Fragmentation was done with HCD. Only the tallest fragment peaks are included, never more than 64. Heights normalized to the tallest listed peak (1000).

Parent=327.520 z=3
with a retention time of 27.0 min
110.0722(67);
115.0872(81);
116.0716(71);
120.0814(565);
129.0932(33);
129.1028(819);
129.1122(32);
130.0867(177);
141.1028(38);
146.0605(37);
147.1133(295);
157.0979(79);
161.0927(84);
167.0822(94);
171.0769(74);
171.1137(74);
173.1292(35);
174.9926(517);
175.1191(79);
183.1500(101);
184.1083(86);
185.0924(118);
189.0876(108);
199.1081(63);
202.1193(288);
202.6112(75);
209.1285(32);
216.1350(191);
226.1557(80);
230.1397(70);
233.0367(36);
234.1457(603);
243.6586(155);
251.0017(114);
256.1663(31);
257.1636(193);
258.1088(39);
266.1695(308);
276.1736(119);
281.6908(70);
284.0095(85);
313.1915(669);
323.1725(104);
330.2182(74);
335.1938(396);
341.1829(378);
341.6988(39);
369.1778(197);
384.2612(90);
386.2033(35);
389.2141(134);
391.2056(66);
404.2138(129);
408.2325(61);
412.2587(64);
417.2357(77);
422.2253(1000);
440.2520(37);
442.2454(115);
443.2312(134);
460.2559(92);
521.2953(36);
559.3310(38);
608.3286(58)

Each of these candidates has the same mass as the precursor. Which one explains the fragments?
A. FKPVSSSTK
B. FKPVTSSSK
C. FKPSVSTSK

Candidate C.

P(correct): 0.99
Matched peaks:
y_1	147.1133
y_2	234.1457
y_3	335.1938
y_4	422.2253
y_5	521.2953
y_6	608.3286
y_8++	417.2357
b_2	276.1736
b_4	460.2559
b_5	559.3310
y_1-H2O	129.1028
y_1-NH3	130.0867
y_2-H2O	216.1350
y_4-H2O	404.2138
y_4-H2O++	202.6112
y_8-H2O++	408.2325
b_4-H2O	442.2454
b_4-NH3	443.2312
int PS-CO	157.0979
int ST-CO	161.0927
int PS-H2O	167.0822
int ST-H2O	171.0769
int PS	185.0924
int ST	189.0876
int KP	226.1557
int KPSV	412.2587
immonium F	120.0814